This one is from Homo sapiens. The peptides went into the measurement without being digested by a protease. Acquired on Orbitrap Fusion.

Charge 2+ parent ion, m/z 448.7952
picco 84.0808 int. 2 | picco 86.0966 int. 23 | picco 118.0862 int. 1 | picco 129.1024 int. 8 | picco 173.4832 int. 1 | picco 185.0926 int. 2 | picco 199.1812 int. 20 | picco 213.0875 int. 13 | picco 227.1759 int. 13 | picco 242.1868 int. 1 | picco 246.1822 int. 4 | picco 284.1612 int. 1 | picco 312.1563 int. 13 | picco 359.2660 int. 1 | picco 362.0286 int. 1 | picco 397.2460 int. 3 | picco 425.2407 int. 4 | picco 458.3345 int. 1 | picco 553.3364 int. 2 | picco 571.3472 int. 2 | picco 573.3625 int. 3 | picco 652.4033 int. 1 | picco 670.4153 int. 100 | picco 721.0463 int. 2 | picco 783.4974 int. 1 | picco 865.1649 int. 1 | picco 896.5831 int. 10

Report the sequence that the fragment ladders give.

Precursor m/z = 448.7952, charge = 2+, neutral mass = 895.576 Da.

y ladder, read from the C-terminal end, beginning with water plus a proton (19.018):
y1 118.0862: +99.0684 = V
y2 246.1822: +128.0960 = K
y3 359.2660: +113.0838 = L/I
y4 458.3345: +99.0685 = V
y5 573.3625: +115.0280 = D
y6 670.4153: +97.0528 = P
y7 783.4974: +113.0821 = L/I
The gap from the last y ion to the whole peptide (MH+) is 113.09, which corresponds to L/I

Match: LLPDVIKV, calculated mass 895.574 Da. The steps do not tell L from I, so the letters chosen there are not shown by the ladders.

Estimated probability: 99%
Peak identities:
  118.0862 y1+
  246.1822 y2+
  359.2660 y3+
  458.3345 y4+
  573.3625 y5+
  670.4153 y6+
  783.4974 y7+
  227.1759 b2+
  652.4033 y6-H2O+
  199.1812 a2+
  896.5831 p+
  185.0926 int PD-CO
  213.0875 int PD
  242.1868 int IK
  312.1563 int PDV
  425.2407 int LPDV
  553.3364 int PDVIK
  84.0808 Imm-K-NH3
  86.0966 Imm-L/I